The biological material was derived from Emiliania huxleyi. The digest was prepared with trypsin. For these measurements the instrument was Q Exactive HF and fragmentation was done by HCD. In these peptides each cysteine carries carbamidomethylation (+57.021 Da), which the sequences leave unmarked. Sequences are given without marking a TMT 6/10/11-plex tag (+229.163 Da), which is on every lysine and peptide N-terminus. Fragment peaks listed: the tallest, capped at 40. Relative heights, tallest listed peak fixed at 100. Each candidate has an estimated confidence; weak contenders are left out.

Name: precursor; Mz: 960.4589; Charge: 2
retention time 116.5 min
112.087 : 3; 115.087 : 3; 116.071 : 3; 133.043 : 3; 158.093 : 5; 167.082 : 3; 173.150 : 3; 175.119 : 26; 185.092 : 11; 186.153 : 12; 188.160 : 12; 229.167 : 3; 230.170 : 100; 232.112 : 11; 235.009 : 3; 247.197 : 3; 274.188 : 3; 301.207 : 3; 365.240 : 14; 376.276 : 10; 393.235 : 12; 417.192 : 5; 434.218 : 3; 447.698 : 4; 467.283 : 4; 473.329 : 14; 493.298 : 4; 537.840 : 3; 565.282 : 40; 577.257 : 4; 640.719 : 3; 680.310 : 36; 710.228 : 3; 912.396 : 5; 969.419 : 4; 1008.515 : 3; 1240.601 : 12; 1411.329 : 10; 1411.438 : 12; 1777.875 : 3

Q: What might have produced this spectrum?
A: YGDDMTGTTTTLCVR
Confidence: 99%

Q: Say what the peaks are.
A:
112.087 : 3 R-NH3 immonium; 115.087 : 3 unknown; 116.071 : 3 unknown; 133.043 : 3 C(cam) immonium; 158.093 : 5 y1-NH3; 167.082 : 3 unknown; 173.150 : 3 unknown; 175.119 : 26 y1; 185.092 : 11 unknown; 186.153 : 12 unknown; 188.160 : 12 unknown; 229.167 : 3 unknown; 230.170 : 100 tag ion; 232.112 : 11 unknown; 235.009 : 3 unknown; 247.197 : 3 unknown; 274.188 : 3 y2; 301.207 : 3 unknown; 365.240 : 14 a1; 376.276 : 10 unknown; 393.235 : 12 b1; 417.192 : 5 y3-NH3; 434.218 : 3 y3; 447.698 : 4 unknown; 467.283 : 4 unknown; 473.329 : 14 unknown; 493.298 : 4 unknown; 537.840 : 3 unknown; 565.282 : 40 b3; 577.257 : 4 unknown; 640.719 : 3 unknown; 680.310 : 36 b4; 710.228 : 3 unknown; 912.396 : 5 b6; 969.419 : 4 b7; 1008.515 : 3 y9; 1240.601 : 12 y11; 1411.329 : 10 unknown; 1411.438 : 12 unknown; 1777.875 : 3 unknown